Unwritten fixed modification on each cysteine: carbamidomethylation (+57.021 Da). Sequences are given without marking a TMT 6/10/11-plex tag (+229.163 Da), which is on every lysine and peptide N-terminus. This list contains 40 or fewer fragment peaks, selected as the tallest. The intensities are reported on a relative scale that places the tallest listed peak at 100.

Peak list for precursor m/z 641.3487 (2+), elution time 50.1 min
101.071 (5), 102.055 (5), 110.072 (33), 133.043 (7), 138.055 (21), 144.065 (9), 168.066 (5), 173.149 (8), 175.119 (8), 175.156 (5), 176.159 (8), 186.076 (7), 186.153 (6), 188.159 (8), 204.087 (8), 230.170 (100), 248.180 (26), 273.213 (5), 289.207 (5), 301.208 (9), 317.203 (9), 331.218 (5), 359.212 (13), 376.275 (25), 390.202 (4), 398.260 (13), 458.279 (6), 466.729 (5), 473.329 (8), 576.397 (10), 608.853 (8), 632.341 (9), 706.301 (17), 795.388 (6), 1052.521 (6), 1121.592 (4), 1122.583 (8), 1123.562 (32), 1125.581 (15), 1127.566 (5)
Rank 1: SNCDSLK
Confidence: 90%
Elemental formula: C47[13C]8H94N12[15N]2O18S; Monoisotopic mass: 1280.6800 Da; Share of listed intensity explained: 37%; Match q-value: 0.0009; Precursor neutral mass: 1280.683 Da; Specificity: one end was not made by the enzyme
Identified fragments: 376.275 = y1+; 576.397 = y3+; 317.203 = b1+; 706.301 = b4+; 289.207 = a1+; 632.341 = precursor-H2O++; 133.043 = Imm-C(cam); 230.170 = intact tag

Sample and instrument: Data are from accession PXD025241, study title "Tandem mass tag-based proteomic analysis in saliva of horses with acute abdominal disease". Biological source: Equus caballus. Recorded for this sample: material: saliva; mixed conditions: acute abdominal disease and healthy horses with pooled internal standard. The peptides come from proteins digested with trypsin. Measurements were performed with Q Exactive Plus as the instrument.